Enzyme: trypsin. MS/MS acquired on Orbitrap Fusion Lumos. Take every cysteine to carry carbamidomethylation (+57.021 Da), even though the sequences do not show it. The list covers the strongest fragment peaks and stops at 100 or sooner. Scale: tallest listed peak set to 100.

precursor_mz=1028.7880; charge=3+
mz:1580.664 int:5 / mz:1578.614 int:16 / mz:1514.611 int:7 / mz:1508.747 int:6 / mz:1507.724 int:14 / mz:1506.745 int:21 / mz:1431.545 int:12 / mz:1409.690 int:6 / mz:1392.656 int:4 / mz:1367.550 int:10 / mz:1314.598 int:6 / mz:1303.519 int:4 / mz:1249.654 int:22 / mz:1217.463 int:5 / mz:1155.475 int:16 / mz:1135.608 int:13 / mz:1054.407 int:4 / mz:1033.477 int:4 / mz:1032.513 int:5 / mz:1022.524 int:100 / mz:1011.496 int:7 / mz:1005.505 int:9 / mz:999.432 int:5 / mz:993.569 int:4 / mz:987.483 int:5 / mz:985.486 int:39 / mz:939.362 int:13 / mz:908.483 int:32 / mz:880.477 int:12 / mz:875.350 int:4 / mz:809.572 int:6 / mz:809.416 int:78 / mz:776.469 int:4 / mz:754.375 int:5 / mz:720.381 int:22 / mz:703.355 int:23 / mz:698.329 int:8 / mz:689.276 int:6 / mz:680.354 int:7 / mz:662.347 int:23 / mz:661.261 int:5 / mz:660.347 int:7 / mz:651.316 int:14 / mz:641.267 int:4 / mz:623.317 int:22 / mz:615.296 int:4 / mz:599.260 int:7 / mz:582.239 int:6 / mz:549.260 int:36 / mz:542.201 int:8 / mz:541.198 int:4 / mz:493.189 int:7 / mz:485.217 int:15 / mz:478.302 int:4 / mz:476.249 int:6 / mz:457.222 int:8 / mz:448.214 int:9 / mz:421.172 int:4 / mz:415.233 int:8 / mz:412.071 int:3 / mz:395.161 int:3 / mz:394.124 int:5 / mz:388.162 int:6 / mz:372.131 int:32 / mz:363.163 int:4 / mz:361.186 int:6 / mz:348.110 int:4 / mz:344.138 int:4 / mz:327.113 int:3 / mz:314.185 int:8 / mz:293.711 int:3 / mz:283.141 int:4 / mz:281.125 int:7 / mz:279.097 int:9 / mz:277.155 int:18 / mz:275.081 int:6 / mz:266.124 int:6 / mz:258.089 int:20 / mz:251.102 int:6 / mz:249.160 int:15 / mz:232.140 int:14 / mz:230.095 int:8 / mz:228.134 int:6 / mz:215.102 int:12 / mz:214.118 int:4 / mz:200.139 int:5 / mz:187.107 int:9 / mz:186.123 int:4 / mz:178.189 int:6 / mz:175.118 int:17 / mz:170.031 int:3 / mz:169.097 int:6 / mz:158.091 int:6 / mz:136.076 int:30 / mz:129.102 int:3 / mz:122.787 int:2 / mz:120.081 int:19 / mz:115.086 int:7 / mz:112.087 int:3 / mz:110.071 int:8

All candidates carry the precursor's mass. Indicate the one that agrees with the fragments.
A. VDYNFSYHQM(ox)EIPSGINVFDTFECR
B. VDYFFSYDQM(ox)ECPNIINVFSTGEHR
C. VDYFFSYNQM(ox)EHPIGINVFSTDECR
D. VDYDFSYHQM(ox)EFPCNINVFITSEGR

Best fit: D

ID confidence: very high, 99%
Peaks accounted for: 175.118 = y1, 232.140 = y2, 361.186 = y3, 448.214 = y4, 549.260 = y5, 662.347 = y6, 809.416 = y7, 908.483 = y8, 1022.524 = y9, 1135.608 = y10, 1249.654 = y11, 1409.690 = y12, 1506.745 = y13, 215.102 = b2, 493.189 = b4, 1155.475 = b9, 1431.545 = b11, 1578.614 = b12, 158.091 = y1-NH3, 1005.505 = y9-NH3, 1392.656 = y12-NH3, 1367.550 = b11-CH4SO, 1514.611 = b12-CH4SO, 187.107 = a2, 186.123 = int(NV-CO), 200.139 = int(NI-CO), 214.118 = int(NV), 228.134 = int(NI), 230.095 = int(PC-CO), 251.102 = int(SY), 258.089 = int(PC), 266.124 = int(HQ), 275.081 = int(CN), 279.097 = int(DY), 372.131 = int(PCN), 388.162 = int(SYH), 394.124 = int(DYD), 485.217 = int(PCNI), 542.201 = int(HQM(ox)E), 599.260 = int(PCNIN), 698.329 = int(PCNINV), 110.071 = Imm-H, 112.087 = Imm-R-NH3, 120.081 = Imm-F, 136.076 = Imm-Y